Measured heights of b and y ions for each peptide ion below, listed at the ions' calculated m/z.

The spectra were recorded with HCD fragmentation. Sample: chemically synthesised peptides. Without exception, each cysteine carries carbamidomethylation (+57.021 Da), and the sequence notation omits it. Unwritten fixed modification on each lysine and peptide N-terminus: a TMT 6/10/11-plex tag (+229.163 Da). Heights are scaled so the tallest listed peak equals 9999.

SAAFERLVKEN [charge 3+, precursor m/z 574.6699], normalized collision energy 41
(133.061 500) [y1]
(317.202 2800) [b1]
(388.239 3899) [b2]
(446.248 3501) [b6^2+]
(459.276 9999) [b3]
(494.311 2099) [y6^2+]
(502.790 900) [b7^2+]
(552.324 900) [b8^2+]
(606.345 6801) [b4]
(619.361 3899) [y3]
(632.367 700) [y8^2+]
(667.885 600) [y9^2+]
(703.404 2600) [y10^2+]
(718.430 3100) [y4]
(735.387 3300) [b5]
(831.514 2099) [y5]

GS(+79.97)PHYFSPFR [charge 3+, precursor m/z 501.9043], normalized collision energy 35
(175.119 3401) [y1]
(210.124 100) [y3^2+]
(287.192 1300) [b1]
(322.187 200) [y2]
(344.654 4899) [b4^2+]
(419.240 2199) [y3]
(426.186 1600) [b5^2+]
(454.190 2500) [b2]
(477.235 2400) [y7^2+]
(499.720 400) [b6^2+]
(506.272 4499) [y4]
(525.761 1600) [y8^2+]
(543.236 500) [b7^2+]
(653.341 9999) [y5]
(688.302 500) [b4]
(816.404 9901) [y6]
(953.463 800) [y7]

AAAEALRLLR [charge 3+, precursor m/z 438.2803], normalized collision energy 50
(175.119 9301) [y1]
(288.203 1600) [y2]
(301.207 7099) [b1]
(371.258 700) [y6^2+]
(372.244 9999) [b2]
(401.287 1999) [y3]
(443.282 6298) [b3]
(456.777 200) [b7^2+]
(471.298 100) [y8^2+]
(572.324 4299) [b4]
(643.361 1000) [b5]
(756.445 200) [b6]

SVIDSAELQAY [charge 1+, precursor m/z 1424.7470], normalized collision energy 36
(317.202 4799) [b1]
(416.271 5497) [b2]
(529.355 2400) [b3]
(644.382 9999) [b4]
(731.414 4599) [b5]
(802.451 4599) [b6]
(931.493 8300) [b7]
(1044.578 1999) [b8]
(1172.636 1000) [b9]

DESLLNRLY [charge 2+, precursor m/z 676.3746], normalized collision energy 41
(182.081 500) [y1]
(295.165 500) [y2]
(345.197 2900) [b1]
(451.266 700) [y3]
(474.240 2800) [b2]
(529.296 1800) [b7^2+]
(561.272 7597) [b3]
(565.309 900) [y4]
(585.838 200) [b8^2+]
(674.356 9999) [b4]
(678.393 800) [y5]
(787.440 4599) [b5]
(791.477 600) [y6]
(878.509 2400) [y7]
(901.483 2600) [b6]
(1007.552 3999) [y8]

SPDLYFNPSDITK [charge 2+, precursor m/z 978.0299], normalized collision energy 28
(317.202 8100) [b1]
(376.276 3200) [y1]
(477.323 3300) [y2]
(529.282 9999) [b3]
(590.407 7099) [y3]
(642.366 2800) [b4]
(705.434 800) [y4]
(792.466 500) [y5]
(805.429 3601) [b5]
(819.932 2400) [y12^2+]
(889.519 7402) [y6]
(952.498 3000) [b6]
(1003.562 3000) [y7]
(1066.541 3798) [b7]
(1150.631 2099) [y8]
(1163.593 200) [b8]
(1250.625 200) [b9]
(1313.694 1100) [y9]
(1365.652 1999) [b10]
(1426.778 1899) [y10]
(1478.736 400) [b11]
(1579.784 200) [b12]
(1638.858 900) [y12]

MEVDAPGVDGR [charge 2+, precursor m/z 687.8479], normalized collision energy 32
(175.119 700) [y1]
(232.140 9799) [y2]
(347.167 300) [y3]
(361.211 1200) [b1]
(490.253 1899) [b2]
(503.257 300) [y5]
(589.322 900) [b3]
(600.310 1200) [y6]
(671.347 9101) [y7]
(704.349 9999) [b4]
(775.386 3300) [b5]
(786.374 800) [y8]
(885.442 900) [y9]
(929.460 800) [b7]
(1014.485 1100) [y10]
(1028.528 600) [b8]
(1143.555 3701) [b9]
(1200.577 400) [b10]

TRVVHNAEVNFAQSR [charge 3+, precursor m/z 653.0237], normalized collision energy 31
(175.119 5693) [y1]
(244.163 923) [b2^2+]
(262.151 615) [y2]
(293.697 461) [b3^2+]
(331.218 308) [b1]
(343.232 154) [b4^2+]
(390.210 308) [y3]
(411.761 3537) [b5^2+]
(461.247 1692) [y4]
(468.782 6308) [b6^2+]
(487.319 308) [b2]
(504.301 3999) [b7^2+]
(568.822 9999) [b8^2+]
(608.315 2307) [y5]
(618.357 5537) [b9^2+]
(636.808 769) [y11^2+]
(675.378 6616) [b10^2+]
(685.456 461) [b4]
(722.358 6308) [y6]
(748.912 2922) [b11^2+]
(784.431 3537) [b12^2+]
(821.426 5385) [y7]
(848.460 1846) [b13^2+]
(891.976 1692) [b14^2+]
(950.469 3691) [y8]
(1021.506 3999) [y9]
(1135.549 2922) [y10]
(1272.608 615) [y11]
(1371.676 308) [y12]

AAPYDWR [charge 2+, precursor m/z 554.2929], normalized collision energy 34
(175.119 3000) [y1]
(301.207 2400) [b1]
(361.198 9999) [y2]
(372.244 3000) [b2]
(632.361 700) [b4]
(736.341 1000) [y5]
(747.387 9398) [b5]
(807.378 500) [y6]
(933.467 500) [b6]